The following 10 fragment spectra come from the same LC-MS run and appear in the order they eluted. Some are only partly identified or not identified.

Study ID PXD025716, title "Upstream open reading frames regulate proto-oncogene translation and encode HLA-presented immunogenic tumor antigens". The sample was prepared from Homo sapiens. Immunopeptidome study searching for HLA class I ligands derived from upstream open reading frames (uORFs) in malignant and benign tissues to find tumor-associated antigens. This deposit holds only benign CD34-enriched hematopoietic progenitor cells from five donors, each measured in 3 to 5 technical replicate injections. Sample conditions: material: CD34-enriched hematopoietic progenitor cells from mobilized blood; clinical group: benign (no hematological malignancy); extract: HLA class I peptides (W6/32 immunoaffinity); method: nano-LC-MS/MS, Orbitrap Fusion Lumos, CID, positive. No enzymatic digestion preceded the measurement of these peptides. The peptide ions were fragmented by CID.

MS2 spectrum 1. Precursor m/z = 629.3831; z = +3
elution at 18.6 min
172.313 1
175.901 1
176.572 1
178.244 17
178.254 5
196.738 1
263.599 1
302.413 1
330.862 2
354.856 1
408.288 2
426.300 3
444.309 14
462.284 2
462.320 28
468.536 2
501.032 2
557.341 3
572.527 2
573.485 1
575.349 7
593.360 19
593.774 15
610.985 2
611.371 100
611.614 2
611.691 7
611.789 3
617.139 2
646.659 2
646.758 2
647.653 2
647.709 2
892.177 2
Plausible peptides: no peptide assigned

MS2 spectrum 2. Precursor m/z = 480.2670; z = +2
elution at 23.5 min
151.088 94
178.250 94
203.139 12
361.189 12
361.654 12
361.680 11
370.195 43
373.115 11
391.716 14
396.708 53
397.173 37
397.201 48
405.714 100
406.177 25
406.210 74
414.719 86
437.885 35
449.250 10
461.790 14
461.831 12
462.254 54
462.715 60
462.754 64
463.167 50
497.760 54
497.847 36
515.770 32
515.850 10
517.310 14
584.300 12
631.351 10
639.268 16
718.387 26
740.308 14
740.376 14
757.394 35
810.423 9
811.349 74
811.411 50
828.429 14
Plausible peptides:
#1 LQNSSARAL (low)
Peak identities: 203.139 y2 +AL | 517.310 y5 +SAR | 718.387 y7 +NS | 757.394 b7 | 828.429 b8 +A | 414.719 b8²⁺ | 740.376 b7-NH3 | 370.195 b7-H2O²⁺ | 810.423 b8-H2O | 811.411 b8-NH3 | 405.714 b8-H2O²⁺ | 406.210 b8-NH3²⁺

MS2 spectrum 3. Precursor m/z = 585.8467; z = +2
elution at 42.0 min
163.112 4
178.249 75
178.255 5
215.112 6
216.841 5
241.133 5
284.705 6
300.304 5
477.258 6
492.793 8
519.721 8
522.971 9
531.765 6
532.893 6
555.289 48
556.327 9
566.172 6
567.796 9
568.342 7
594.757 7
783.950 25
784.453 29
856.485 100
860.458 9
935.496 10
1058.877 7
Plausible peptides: not identified

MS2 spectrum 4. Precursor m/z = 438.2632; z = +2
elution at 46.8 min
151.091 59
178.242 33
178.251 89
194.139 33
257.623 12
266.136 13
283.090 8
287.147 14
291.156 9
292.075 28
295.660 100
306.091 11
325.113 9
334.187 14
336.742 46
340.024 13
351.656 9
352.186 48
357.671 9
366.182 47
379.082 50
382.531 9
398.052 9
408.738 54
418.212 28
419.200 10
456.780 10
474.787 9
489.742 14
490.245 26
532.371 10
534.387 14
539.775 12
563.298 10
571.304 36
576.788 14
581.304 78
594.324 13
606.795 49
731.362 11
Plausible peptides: none found

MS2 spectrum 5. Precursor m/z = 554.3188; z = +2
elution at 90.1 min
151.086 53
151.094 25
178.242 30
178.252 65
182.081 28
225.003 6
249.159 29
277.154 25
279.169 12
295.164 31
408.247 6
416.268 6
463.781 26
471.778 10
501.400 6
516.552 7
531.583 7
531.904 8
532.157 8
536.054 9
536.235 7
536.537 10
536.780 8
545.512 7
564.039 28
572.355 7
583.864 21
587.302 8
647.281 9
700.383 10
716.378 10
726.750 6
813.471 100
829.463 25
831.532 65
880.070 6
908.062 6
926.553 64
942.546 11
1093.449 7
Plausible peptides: none found

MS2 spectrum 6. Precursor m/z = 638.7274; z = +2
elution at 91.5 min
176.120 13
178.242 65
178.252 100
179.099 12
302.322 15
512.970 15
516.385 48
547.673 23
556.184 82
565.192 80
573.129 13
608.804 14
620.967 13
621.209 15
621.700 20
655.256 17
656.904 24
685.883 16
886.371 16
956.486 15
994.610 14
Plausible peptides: none found

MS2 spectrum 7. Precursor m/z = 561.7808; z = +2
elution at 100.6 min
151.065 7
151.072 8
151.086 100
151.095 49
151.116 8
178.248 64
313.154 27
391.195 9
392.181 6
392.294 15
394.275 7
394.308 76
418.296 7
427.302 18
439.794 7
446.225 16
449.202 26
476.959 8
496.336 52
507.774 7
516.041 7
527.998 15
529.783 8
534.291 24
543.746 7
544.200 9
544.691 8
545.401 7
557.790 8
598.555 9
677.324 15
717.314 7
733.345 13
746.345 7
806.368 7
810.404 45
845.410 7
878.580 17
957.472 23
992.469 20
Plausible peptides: no confident match

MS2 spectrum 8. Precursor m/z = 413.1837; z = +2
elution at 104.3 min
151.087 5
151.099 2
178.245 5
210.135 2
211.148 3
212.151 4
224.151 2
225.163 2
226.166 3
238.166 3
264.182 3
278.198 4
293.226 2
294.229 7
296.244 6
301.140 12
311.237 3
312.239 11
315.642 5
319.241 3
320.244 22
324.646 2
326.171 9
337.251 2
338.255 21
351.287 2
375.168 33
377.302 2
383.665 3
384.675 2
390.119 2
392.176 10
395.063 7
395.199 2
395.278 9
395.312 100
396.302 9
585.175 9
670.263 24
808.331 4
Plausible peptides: not identified

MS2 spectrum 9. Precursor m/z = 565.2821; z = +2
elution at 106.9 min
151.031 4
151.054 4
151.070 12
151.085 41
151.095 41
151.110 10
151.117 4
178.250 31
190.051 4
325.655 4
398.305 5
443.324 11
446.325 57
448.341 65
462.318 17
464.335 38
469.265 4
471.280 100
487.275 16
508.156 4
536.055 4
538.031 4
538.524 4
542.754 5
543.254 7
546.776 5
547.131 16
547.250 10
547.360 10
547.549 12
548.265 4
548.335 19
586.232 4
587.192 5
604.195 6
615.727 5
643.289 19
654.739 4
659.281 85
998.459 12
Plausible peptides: unidentified

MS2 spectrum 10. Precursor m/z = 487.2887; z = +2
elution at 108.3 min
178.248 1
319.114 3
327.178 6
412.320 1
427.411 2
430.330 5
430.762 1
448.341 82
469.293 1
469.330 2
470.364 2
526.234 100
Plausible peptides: unknown